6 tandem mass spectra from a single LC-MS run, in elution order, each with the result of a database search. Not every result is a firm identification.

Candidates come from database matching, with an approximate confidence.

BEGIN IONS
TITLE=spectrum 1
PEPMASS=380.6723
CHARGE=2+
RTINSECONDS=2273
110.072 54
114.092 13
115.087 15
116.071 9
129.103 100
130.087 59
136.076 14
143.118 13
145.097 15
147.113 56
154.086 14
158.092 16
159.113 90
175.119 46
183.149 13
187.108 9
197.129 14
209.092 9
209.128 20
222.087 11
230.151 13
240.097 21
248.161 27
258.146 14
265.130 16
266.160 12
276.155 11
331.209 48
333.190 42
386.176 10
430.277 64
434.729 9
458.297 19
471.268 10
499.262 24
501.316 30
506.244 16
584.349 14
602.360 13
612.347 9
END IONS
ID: no reliable match
Neutral mass: 759.330 Da

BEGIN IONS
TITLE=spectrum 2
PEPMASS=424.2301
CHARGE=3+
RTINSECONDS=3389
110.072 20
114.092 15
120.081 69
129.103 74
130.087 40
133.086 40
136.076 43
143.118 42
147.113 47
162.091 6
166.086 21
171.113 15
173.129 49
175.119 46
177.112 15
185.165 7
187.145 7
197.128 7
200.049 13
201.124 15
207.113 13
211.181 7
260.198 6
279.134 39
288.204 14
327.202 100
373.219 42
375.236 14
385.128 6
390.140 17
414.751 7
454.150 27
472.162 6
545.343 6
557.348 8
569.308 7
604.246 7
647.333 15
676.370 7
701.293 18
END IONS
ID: no peptide assigned
Neutral mass: 1269.668 Da

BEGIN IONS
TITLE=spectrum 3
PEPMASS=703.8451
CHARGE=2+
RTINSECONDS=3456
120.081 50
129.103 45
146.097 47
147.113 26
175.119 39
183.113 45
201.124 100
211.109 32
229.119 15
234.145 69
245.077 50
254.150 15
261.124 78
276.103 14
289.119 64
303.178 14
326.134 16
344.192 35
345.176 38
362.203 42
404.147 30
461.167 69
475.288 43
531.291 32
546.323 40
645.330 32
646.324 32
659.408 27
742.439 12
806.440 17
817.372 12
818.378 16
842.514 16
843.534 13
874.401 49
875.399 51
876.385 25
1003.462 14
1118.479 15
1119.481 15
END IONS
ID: EVDEQM(ox)LAIQSK (very strong)
Modified residues: oxidation on M6 | Matched intensity: 39% | Neutral mass: 1405.676 Da
Interpreted peaks:
m/z 129.103: y1-H2O
m/z 147.113: y1
m/z 201.124: a2
m/z 211.109: b2-H2O
m/z 229.119: b2
m/z 234.145: y2
m/z 326.134: b3-H2O
m/z 344.192: y3-H2O
m/z 345.176: y3-NH3
m/z 362.203: y3
m/z 475.288: y4
m/z 546.323: y5
m/z 659.408: y6
m/z 806.440: y7

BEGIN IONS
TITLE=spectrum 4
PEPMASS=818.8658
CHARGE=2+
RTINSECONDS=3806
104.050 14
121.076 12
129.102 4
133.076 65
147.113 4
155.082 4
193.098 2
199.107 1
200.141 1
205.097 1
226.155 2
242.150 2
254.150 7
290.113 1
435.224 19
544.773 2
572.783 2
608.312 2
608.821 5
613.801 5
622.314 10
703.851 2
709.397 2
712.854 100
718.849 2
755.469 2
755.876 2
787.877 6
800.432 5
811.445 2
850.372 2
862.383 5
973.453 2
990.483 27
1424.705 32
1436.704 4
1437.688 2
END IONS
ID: not identified
Neutral mass: 1635.717 Da

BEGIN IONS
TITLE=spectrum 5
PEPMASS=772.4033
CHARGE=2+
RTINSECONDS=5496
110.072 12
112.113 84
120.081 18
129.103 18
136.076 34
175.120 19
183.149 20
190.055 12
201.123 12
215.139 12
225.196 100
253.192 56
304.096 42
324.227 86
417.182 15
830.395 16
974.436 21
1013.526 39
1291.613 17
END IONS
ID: unassigned
Neutral mass: 1542.792 Da

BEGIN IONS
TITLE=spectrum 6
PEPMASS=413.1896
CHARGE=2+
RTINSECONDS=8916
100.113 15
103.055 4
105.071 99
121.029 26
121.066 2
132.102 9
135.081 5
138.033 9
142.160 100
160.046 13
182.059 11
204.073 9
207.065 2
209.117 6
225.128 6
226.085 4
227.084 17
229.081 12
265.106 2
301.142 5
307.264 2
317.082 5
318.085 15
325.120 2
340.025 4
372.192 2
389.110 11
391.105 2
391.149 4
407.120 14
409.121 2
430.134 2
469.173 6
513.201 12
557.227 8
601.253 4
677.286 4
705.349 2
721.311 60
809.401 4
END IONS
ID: no peptide assigned
Neutral mass: 824.365 Da

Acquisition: The sample was obtained from Homo sapiens. Sample details: strain: HCT116; material: cells; genotype: PSMD6-EGFP-3xFLAG knock-in (homozygous); treatment: formaldehyde cross-linking 0.2%; extract: anti-FLAG pull-down, FLAG peptide elution. Digestion of the proteins employed trypsin. The spectra come from Q Exactive, and fragmentation was by HCD.